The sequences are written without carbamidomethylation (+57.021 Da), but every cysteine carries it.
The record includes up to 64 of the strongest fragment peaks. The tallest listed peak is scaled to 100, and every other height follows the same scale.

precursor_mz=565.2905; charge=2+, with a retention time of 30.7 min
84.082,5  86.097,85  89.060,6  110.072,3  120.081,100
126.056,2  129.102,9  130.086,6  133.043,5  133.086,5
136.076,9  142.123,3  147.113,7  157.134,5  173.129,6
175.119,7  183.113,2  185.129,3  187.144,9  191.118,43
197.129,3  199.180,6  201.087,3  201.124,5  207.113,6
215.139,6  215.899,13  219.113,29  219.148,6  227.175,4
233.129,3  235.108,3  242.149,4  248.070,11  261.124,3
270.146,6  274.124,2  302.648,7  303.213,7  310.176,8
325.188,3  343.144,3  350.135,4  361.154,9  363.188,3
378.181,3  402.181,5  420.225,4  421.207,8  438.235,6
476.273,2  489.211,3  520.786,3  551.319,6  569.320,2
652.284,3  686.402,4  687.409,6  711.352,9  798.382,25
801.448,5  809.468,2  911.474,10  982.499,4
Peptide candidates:
1. FAISCLQYK | 99%
Mods: only the fixed ones
Mass error: +2.4 ppm
Intensity explained: 74%
Bond coverage: 8 of 8
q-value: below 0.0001
Identified fragments: 120.081 (immonium F), 86.097 (immonium L/I), 191.118 (a2), 219.113 (b2), 798.382 (y6), 248.070 (int SC), 911.474 (y7), 361.154 (int ISC), 136.076 (immonium Y), 711.352 (y5), 129.102 (y1-H2O), 310.176 (y2), 421.207 (y3-NH3), 147.113 (y1), 173.129 (int IS-CO), 130.086 (y1-NH3), 551.319 (y4), 438.235 (y3), 157.134 (int AI-CO), 84.082 (immonium K-NH3), 201.124 (int IS), 402.181 (int CLQ), 133.043 (immonium C(cam)), 242.149 (int LQ), 420.225 (y3-H2O), 982.499 (y8), 489.211 (int SCLQ), 185.129 (int AI), 343.144 (int ISC-H2O), 274.124 (int CL), 183.113 (int IS-H2O)

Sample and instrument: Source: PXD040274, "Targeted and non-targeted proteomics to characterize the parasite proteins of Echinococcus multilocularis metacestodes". Sampled organism(s): Echinococcus multilocularis. Proteolysis was carried out with trypsin. How were the ions fragmented? By HCD.